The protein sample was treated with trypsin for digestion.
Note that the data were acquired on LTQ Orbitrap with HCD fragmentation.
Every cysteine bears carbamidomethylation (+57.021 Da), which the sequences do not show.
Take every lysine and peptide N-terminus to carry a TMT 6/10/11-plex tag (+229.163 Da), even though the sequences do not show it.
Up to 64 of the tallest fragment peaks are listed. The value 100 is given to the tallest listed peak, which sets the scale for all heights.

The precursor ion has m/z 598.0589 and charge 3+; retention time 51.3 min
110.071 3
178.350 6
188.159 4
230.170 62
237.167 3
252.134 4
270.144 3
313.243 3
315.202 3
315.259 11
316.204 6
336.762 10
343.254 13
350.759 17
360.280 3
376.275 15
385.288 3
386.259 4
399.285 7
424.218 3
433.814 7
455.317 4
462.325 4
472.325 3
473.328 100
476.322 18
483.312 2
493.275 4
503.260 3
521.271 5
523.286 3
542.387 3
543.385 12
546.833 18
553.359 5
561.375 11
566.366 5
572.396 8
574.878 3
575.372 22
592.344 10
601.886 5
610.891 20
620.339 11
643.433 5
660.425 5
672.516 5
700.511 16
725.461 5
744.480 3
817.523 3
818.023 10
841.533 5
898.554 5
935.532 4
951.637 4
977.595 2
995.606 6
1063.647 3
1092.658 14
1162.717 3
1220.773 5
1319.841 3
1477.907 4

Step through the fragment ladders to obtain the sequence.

The precursor sits at m/z 598.0589 with charge 3+, so the neutral mass is 1791.155 Da.

y series, reading in from the C-terminus, initial value water plus a proton (19.018):
y1 376.275: +357.257 = K(+229.16)
y2 473.328: +97.053 = P
y3 572.396: +99.068 = V
y4 643.433: +71.037 = A
y5 744.480: +101.047 = T
y6 841.533: +97.053 = P
y7 898.554: +57.021 = G
y8 995.606: +97.052 = P
y9 1092.658: +97.052 = P
Gap from the last y ion to MH+: 699.50 = a gap that may be K(+229.16) + L/I, after taking off the terminal +229.16 (this step gives no order)

b series (read from the N-terminus; start 1.007, a proton):
b1 343.254: +342.247 = L/I with the terminal +229.16
b2 700.511: +357.257 = K(+229.16)
b 951.637: +251.126 = unidentified residues
b 1220.773: +269.136 = unidentified residues
b 1319.841: +99.068 = V
End of the b ladder to MH+ - H2O: 454.31 = a gap that may be K(+229.16) + P (this step gives no order)

The match is the peptide IKPPGPTAVPK. Its calculated mass is 1791.159 Da. The ladders do not distinguish L from I.

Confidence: 99%
Labelled peaks:
473.328  y2
230.170  intact tag
575.372  b7²⁺
610.891  b8²⁺
476.322  b5²⁺
546.833  y9²⁺
350.759  b2²⁺
700.511  b2
376.275  y1
1092.658  y9
343.254  b1
315.259  a1
572.396  y3
399.285  b3²⁺
995.606  y8
841.533  y6
521.271  internal PPGPTA
660.425  b9²⁺
672.516  a2
1220.773  b8
643.433  y4
898.554  y7
725.461  y10²⁺
601.886  b8-H2O²⁺
566.366  b7-H2O²⁺
455.317  y2-H2O
252.134  internal PPG
951.637  b5
237.167  y2²⁺
424.218  internal PGPTA
744.480  y5
270.144  internal PTA
1319.841  b9
523.286  internal PGPTAV
977.595  y8-H2O